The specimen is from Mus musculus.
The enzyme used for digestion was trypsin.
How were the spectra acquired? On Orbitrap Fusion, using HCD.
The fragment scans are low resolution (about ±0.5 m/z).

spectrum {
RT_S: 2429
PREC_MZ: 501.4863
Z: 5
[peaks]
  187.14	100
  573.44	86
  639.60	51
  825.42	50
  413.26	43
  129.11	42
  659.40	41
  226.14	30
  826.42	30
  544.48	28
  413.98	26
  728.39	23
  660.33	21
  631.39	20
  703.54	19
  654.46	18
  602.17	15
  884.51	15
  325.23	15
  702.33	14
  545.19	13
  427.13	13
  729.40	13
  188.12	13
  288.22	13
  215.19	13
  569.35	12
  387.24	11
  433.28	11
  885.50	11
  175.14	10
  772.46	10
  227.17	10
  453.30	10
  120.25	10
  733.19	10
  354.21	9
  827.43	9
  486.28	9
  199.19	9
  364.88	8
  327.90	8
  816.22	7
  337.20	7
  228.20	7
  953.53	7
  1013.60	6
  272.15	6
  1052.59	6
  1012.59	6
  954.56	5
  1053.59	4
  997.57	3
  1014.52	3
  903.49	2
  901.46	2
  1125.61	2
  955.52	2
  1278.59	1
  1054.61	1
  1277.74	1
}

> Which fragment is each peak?
y1 +R (175.14), y3 +IV (387.24), y5 +ED (631.39), y6 +P (728.39), y6^2+ (364.88), y7 +P (825.42), y7^2+ (413.26), y9 +VK (1052.59), y11 +PQ (1277.74), y11^2+ (639.60), y12^2+ +K (703.54), y14^2+ +PQ (816.22), y14^3+ (544.48), b2 +TL (215.19), a2 (187.14), y6 iso1 (729.40), y7 iso1 (826.42), y9 iso1 (1053.59)

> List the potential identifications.
TLYRLPEPQKPQVKPPEDIVR
Probability correct: 99%

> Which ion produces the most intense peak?
m/z 187.14 = a2; the first 2 residues (TL), charge 1+, minus CO.